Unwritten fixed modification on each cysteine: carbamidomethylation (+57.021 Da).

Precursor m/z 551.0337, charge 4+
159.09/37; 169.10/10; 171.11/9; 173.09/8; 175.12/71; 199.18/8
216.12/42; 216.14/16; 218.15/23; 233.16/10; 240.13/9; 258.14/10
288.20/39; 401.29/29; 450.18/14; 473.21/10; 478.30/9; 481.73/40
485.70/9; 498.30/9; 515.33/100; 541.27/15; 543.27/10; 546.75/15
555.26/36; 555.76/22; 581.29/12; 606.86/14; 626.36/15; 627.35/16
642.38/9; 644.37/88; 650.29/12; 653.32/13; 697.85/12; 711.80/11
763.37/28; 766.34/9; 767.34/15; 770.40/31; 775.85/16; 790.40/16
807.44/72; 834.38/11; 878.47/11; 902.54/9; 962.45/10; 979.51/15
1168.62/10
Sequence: KNYHYQQFITAYENLLR [99%]
Formula: C102H149N27O28; Calculated monoisotopic mass: 2200.1065 Da; Precursor mass error: -0.4 ppm; Bond coverage: 12 of 16; From protein: Dextranase (dexA, Q54443); Position in protein: 575-591; Organism: Streptococcus mutans; Measured neutral mass: 2200.106 Da; Residues whose order the peaks leave open: K1-H4, Y5-Q6
Ions assigned: y4+ at 515.33; y5+ at 644.37; y6+ at 807.44; y1+ at 175.12; b7++ at 481.73; y2+ at 288.20; b8++ at 555.26; y3+ at 401.29; y5-NH3+ at 627.35; y5-H2O+ at 626.36; b8-NH3++ at 546.75; y8+ at 979.51; b10-H2O++ at 653.32; b11++ at 697.85; y7+ at 878.47; b6+ at 834.38; b4+ at 543.27; b7-NH3++ at 473.21; b7+ at 962.45; internal-TA at 173.09

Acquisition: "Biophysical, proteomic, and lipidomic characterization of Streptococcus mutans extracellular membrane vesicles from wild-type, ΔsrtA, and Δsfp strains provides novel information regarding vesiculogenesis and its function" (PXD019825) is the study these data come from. Sampled organism(s): Streptococcus mutans serotype C. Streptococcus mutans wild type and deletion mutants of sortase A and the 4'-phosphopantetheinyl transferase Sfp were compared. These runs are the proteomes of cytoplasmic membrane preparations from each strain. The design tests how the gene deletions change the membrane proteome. Conditions of this sample: material: cytoplasmic membrane; medium: Terleckyj defined medium; genotype: srtA deletion. Protease used: trypsin. Measurements were performed with Q Exactive HF as the instrument.